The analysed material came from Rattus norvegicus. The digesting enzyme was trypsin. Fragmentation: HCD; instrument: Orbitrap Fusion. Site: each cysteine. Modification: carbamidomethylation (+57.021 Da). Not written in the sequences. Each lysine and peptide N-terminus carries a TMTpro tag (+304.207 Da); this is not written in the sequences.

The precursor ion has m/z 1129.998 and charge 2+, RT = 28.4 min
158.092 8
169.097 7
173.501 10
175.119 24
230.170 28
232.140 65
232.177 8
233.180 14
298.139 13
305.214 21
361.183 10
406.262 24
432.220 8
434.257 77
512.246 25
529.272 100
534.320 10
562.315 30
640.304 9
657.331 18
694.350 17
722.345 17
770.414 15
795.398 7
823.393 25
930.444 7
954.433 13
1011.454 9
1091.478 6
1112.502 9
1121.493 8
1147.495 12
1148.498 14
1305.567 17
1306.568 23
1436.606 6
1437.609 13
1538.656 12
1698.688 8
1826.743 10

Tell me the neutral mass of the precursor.
2257.981 Da, the result of (m/z minus 1.00728) times 2.

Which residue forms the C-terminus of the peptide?
Arginine (R)

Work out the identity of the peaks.
mz,ion
529.272,y5
434.257,b1
232.140,y2
562.315,b2
512.246,y5-NH3
823.393,b4
406.262,a1
175.119,y1
1306.568,y12 M+1
305.214,whole tag
657.331,y6
1305.567,y12
722.345,b3
694.350,a3
770.414,y7
1148.498,y10 M+1
298.139,PAE internal
954.433,b5
1147.495,y10
361.183,y3
534.320,a2
1011.454,b6
1112.502,b7
640.304,y6-NH3
158.092,y1-NH3
1121.493,p-NH3²⁺
432.220,y4
795.398,a4
169.097,PA internal
930.444,y8
1436.606,y13

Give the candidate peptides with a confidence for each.
EQCTMGTGCCLQPAEGR - 99%

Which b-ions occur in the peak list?
b1, b2, b3, b4, b5, b6 and b7.

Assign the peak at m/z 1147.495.
That's y10 at m/z 1147.495, in other words the last 10 residues (GCCLQPAEGR), charge 1+.

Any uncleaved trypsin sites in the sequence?
There are none.

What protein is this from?
Tenascin (Tnc, A0A8I6ARC1), residues 138 to 154.